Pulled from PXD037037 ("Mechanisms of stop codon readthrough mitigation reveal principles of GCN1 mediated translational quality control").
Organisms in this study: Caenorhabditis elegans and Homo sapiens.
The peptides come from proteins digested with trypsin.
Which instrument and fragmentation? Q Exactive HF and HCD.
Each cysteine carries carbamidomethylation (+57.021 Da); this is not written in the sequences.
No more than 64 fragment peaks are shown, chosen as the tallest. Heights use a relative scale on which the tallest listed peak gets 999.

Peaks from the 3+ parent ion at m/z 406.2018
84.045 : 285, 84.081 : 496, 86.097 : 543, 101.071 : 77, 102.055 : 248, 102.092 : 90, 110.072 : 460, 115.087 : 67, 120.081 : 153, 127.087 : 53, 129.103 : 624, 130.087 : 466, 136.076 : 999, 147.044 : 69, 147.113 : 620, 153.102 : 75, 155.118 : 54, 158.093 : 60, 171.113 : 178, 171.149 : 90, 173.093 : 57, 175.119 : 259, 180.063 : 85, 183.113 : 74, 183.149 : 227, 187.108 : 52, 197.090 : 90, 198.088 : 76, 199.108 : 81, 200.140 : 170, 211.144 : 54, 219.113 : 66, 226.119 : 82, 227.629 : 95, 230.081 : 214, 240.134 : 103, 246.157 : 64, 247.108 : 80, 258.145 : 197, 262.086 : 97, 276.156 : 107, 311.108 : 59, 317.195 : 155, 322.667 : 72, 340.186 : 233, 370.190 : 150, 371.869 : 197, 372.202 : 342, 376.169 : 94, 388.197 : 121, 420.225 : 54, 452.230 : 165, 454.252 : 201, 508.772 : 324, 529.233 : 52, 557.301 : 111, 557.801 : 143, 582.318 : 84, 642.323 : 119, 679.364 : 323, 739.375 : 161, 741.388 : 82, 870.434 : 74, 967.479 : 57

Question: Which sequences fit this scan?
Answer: YM(ox)NLPQHAAR
Estimated confidence: 0.99
Runners-up: none found

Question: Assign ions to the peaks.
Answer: 175.12 (y1), 246.16 (y2), 317.20 (y3), 454.25 (y4), 227.63 (y4++), 582.32 (y5), 679.36 (y6), 340.19 (y6++), 311.11 (b2), 158.09 (y1-NH3), 219.11 (y4-NH3++), 247.11 (b2-CH4SO), 84.05 (Imm-Q-NH3), 86.10 (Imm-L/I), 101.07 (Imm-Q), 110.07 (Imm-H), 136.08 (Imm-Y)

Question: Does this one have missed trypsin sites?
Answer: There are none.